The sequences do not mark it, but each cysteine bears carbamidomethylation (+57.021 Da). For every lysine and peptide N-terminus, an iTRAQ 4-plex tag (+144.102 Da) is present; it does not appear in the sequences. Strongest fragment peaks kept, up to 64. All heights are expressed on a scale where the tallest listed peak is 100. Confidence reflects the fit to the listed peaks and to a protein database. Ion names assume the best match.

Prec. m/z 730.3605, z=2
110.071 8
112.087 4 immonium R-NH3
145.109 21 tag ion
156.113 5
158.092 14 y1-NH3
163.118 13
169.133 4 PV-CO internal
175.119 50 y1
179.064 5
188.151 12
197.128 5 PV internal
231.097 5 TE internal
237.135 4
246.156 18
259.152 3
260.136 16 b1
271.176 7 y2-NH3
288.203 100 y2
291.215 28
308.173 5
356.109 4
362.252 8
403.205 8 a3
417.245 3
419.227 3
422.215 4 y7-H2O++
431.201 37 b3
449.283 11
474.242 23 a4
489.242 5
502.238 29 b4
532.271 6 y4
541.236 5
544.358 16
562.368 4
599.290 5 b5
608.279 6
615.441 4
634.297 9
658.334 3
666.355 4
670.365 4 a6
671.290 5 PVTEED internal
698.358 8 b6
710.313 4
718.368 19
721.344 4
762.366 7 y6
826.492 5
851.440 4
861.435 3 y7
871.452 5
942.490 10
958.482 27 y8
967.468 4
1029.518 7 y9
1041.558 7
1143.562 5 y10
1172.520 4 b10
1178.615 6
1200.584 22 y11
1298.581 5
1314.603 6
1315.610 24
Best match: N(deam)GNAPVTEEDLR
Estimated confidence: 99%
Modified residues: deamidation on N1
Chemical formula: C57[13C]3H98N17[15N]O24
Monoisotopic mass: 1458.7072 Da
Intensity explained: 60%
Bonds covered: 9 of 11
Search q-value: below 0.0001
Measured neutral mass: 1458.706 Da
Order not fixed by the main ion series: T7-E8, E9-D10

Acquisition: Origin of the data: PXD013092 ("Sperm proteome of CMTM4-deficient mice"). Organism(s): Mus musculus. Enzyme used for proteolysis: trypsin. Acquired on Q Exactive.